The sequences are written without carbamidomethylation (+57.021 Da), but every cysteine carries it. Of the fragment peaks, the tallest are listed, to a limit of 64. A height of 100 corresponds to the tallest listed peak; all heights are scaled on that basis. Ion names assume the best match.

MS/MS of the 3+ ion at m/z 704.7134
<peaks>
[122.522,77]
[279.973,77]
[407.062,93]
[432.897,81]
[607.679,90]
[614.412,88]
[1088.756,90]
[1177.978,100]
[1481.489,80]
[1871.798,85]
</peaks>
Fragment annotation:
m/z 614.412: y(6)
Call: LAPQGEEALDMETLAAVLLK (prob. 0.60)

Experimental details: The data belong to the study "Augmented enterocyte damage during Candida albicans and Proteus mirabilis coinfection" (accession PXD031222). Organisms in this study: Candida albicans and Proteus mirabilis HI4320. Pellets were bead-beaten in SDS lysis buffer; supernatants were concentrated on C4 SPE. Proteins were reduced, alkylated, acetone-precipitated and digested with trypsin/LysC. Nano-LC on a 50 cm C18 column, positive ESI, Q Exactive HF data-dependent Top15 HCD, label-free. Sample conditions: strain: HI4320; medium: KBM cell culture medium; treatment: none (unconditioned medium); time: 5 h. Digestion: trypsin. The instrument used was Q Exactive HF.